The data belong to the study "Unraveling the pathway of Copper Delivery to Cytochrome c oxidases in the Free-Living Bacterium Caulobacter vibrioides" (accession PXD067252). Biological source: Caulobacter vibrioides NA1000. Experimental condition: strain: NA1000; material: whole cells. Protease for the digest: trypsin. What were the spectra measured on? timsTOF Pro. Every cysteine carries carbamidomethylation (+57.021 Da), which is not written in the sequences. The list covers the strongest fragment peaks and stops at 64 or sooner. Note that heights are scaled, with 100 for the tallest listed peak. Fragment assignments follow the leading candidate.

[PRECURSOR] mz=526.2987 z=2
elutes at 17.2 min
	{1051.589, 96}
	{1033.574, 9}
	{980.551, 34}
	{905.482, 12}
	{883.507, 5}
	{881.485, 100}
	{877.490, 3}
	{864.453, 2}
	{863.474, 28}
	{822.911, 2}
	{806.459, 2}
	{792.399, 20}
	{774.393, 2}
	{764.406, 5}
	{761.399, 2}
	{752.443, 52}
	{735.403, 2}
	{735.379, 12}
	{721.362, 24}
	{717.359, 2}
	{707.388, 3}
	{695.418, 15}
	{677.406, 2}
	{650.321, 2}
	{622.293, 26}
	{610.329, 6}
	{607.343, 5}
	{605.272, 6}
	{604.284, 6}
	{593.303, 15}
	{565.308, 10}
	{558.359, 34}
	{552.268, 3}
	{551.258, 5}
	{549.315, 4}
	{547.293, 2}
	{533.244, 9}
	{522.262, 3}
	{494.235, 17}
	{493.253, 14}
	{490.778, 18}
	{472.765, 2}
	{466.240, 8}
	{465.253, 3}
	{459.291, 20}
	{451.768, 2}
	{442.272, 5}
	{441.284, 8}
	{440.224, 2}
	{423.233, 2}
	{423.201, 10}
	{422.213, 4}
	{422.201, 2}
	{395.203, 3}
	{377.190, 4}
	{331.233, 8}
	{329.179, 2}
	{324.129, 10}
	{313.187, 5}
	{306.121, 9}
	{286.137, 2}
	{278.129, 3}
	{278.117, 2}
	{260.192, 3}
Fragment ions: 331.233 y3 | 459.291 y4 | 558.359 y5 | 695.418 y6 | 752.443 y7 | 881.485 y8 | 980.551 y9 | 490.778 y9²⁺ | 494.235 b5 | 593.303 b6 | 721.362 b7 | 792.399 b8 | 905.482 b9 | 441.284 y4-H2O | 863.474 y8-H2O | 864.453 y8-NH3 | 774.393 b8-H2O | 466.240 a5 | 565.308 a6 | 764.406 a8 | 877.490 a9 | 1051.589 prec | 286.137 internal VEG | 306.121 internal EGH-H2O | 313.187 internal QAL | 324.129 internal EGH | 422.213 internal GHVQ | 423.201 internal VEGH
Interpretation: AVEGHVQALK (0.99)
Elemental formula: C46H78N14O14; Calculated monoisotopic mass: 1050.5822 Da; Precursor mass error: +0.6 ppm; Cleavages seen: 9 of 9; Organism: Caulobacter vibrioides; Neutral mass: 1050.583 Da